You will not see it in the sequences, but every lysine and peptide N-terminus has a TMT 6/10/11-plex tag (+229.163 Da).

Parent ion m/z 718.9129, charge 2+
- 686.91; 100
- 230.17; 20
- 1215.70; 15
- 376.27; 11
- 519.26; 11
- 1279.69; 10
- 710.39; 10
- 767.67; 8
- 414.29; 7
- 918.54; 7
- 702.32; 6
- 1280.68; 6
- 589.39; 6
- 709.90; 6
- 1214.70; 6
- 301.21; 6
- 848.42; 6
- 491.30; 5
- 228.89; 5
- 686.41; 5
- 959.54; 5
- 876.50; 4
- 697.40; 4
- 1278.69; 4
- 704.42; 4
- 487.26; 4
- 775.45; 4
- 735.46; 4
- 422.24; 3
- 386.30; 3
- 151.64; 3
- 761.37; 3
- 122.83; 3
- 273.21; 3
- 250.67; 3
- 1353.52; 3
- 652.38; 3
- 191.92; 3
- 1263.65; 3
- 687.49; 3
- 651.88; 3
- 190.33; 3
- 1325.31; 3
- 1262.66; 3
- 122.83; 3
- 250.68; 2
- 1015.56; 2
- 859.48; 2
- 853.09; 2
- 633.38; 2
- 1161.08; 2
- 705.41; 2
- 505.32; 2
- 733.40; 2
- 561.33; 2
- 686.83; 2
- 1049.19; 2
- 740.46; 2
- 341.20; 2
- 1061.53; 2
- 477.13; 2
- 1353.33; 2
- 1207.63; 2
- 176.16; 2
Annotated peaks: tag ion = 230.17, a1+ = 273.21, b1+ = 301.21, y1+ = 376.27, a2+ = 386.30, b2+ = 414.29, y2+ = 505.32, b3+ = 561.33, y3+ = 633.38, y4-H2O+ = 686.41, p-CH4SO++ = 686.91, y4+ = 704.42, p-H2O++ = 709.90, p-NH3++ = 710.39, y5+ = 775.45, y6-NH3+ = 859.48, y6+ = 876.50, y7-CH4SO+ = 959.54
Putative peptide: ALM(+15.99)TAAQEK (0.99)
Chemical formula: C56[13C]8H111N13[15N]2O19S
Share of listed intensity explained: 52%
Bonds covered: 8 of 8
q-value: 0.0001

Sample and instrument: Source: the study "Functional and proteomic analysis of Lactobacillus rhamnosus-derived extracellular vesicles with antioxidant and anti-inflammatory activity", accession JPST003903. The biological source of the sample is Lacticaseibacillus rhamnosus. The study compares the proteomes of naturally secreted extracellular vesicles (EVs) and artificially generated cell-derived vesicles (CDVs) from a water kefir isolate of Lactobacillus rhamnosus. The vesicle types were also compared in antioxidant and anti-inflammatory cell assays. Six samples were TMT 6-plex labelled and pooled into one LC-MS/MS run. Sample details: strain: BS-Pro-8 (KCTC 15876BP); material: bacterial vesicles (extracellular vesicles and cell-derived vesicles, pooled); method: TMT 6-plex, nano-LC C18, Orbitrap Exploris 480; tmt channels: extracellular vesicles and cell-derived vesicles. The digest was prepared with trypsin. Fragmented by HCD.